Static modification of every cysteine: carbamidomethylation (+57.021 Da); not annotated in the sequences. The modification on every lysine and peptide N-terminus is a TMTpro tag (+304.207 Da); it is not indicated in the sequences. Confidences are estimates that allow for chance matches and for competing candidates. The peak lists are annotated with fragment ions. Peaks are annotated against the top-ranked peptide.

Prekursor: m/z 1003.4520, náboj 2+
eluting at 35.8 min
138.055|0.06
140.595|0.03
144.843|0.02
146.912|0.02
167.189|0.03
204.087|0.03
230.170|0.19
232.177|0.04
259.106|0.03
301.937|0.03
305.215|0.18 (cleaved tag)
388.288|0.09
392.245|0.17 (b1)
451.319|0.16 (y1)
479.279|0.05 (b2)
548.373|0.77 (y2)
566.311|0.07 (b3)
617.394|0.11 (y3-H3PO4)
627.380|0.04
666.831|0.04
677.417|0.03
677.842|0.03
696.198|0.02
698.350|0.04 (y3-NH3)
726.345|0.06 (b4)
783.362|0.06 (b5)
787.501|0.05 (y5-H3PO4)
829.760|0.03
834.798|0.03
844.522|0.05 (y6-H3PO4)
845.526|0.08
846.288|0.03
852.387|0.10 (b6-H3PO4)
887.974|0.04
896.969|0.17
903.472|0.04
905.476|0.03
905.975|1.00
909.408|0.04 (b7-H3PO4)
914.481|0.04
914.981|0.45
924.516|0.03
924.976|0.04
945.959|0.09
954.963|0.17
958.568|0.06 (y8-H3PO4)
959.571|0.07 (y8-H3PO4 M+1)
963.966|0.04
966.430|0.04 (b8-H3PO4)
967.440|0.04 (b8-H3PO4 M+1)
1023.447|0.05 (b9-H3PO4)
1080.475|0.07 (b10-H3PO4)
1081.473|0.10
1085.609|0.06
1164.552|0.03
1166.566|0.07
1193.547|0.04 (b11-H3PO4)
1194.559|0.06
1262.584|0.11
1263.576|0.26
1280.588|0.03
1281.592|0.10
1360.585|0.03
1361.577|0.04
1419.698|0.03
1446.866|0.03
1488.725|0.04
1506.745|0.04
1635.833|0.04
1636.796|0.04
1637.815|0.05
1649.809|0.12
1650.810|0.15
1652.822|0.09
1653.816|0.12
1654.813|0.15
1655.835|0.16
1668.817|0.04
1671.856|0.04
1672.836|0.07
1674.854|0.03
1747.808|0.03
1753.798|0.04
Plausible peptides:
* SSSCGS(ph)GGGGIS(ph)PK | 0.99
Mods: phosphorylation on S6 and phosphorylation on S12 | Formula: C63[13C]14H132N18[15N]4O33P2S | Theoretical neutral mass: 2004.8874 Da | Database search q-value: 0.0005 | From protein: E3 ubiquitin-protein ligase CHFR (CHFR, Q96EP1) | Order not fixed by the main ion series: S6-S12

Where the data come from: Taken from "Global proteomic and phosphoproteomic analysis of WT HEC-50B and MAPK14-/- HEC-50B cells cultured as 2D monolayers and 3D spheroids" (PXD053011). Organism of origin: Homo sapiens. Experimental condition: strain: HEC-50B; material: cells; time: 12 days culture; extract: phosphopeptides (Fe-NTA enrichment); mixed conditions: wild type and MAPK14 knockout, 2D monolayer and 3D spheroid; fraction: 3. Peptides were generated by digestion with trypsin. The instrument was Orbitrap Exploris 480, and the fragmentation method was HCD.